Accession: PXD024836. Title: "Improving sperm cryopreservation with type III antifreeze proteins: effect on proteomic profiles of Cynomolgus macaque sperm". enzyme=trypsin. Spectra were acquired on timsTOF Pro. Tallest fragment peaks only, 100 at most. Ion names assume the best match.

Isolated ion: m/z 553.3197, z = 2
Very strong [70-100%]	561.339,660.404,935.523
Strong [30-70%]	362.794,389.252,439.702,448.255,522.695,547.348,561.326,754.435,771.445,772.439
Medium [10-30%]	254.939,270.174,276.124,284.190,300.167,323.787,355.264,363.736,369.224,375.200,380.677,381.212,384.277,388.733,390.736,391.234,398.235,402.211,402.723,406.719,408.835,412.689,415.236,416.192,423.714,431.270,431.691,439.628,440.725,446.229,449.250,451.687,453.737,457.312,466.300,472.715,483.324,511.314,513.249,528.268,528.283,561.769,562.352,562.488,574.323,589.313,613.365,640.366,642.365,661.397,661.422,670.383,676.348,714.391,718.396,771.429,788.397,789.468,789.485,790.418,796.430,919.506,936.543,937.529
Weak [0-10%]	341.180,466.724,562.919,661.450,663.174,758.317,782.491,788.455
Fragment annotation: 391.234 is y3 +LMK, 448.255 is y4 +G, 561.339 is y5 +L, 660.404 is y6 +V, 788.455 is y7 +Q, 935.523 is y8 +F, 771.445 is y7-17, 300.167 is b3-18, 528.283 is b5-17, 375.200 is FQV internal, 398.235 is QVLG internal, 415.236 is LGLM internal
Candidate: GIFQVLGLMK
P(correct): 99%
Could also be: none
Mass error: -10.6 ppm | Precursor neutral mass: 1104.625 Da | Stretches of unproven order: G1-I2, L8-K10